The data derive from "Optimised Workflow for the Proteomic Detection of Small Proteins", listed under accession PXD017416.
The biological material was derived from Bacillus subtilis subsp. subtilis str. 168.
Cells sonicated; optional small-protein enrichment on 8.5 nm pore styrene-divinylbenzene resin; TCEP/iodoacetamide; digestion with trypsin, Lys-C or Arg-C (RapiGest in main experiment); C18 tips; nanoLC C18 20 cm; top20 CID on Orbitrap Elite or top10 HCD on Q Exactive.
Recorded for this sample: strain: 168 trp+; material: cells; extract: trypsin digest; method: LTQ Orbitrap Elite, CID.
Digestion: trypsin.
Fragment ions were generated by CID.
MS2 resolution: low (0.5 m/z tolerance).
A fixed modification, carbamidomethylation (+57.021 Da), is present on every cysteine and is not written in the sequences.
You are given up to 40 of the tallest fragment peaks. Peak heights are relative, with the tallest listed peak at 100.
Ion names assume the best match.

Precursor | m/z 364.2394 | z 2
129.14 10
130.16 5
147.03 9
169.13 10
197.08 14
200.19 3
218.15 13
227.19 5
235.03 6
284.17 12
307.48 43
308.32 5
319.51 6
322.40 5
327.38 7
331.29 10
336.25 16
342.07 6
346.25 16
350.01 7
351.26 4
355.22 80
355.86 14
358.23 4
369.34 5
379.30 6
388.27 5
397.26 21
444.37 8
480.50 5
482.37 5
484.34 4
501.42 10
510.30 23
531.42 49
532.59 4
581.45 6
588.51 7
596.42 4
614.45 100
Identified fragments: 147.03: y1 +K; 218.15: y2 +A; 331.29: y3 +I; 444.37: y4 +L; 531.42: y5 +S; 588.51: y6 +G; 197.08: b2 +[+26.0157]-LG; 284.17: b3 +S; 397.26: b4 +L; 510.30: b5 +I; 581.45: b6 +A; 129.14: y1-H2O; 200.19: y2-H2O; 379.30: b4-H2O; 169.13: a2; 482.37: a5; 355.22: precursor-H2O(2+); 532.59: y5+i
Sequence: [+26.0157]-LGSLIAK (confidence 0.35)
Precursor neutral mass: 726.464 Da